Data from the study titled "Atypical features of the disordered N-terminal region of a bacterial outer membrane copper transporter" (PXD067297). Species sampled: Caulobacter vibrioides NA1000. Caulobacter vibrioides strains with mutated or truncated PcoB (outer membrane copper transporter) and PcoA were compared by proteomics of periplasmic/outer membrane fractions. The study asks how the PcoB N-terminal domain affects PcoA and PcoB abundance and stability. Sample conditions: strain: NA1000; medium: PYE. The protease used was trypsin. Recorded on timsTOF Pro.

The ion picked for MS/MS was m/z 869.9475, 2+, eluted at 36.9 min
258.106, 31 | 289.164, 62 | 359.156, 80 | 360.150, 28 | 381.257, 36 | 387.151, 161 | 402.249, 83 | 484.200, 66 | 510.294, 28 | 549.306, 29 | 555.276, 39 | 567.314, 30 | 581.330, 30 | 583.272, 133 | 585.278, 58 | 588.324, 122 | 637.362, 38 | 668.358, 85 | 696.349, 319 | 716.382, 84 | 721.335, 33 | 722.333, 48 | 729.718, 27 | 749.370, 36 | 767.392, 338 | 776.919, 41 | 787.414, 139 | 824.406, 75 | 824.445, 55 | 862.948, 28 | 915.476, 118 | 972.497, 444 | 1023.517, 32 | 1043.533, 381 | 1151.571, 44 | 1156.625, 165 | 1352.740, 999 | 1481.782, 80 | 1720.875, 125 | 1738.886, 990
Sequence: ADAQ[Deamidated]PVLAGQAQWLNR
Estimated probability: 0.99
Could also be: none in contention
PTMs: deamidation on Q4; Theoretical neutral mass: 1737.8798 Da; Backbone bonds with an ion: 13 of 15; From protein: Peptidoglycan-associated lipoprotein (pal, A0A0H3CC28); Species: Caulobacter vibrioides; Precursor neutral mass: 1737.880 Da; Residues whose order the peaks leave open: A1-D2, N15-R16
Annotated peaks: 258.106 = b3, 289.164 = y2, 359.156 = a4, 387.151 = b4, 402.249 = y3, 484.200 = b5, 555.276 = a6, 583.272 = b6, 588.324 = y4, 668.358 = y12-NH3^2, 696.349 = b7, 716.382 = y5, 749.370 = b8-H2O, 767.392 = b8, 776.919 = y14^2, 787.414 = y6, 824.406 = b9, 915.476 = y7, 972.497 = y8, 1023.517 = b11, 1043.533 = y9, 1151.571 = b12, 1156.625 = y10, 1352.740 = y12, 1481.782 = y13, 1738.886 = prec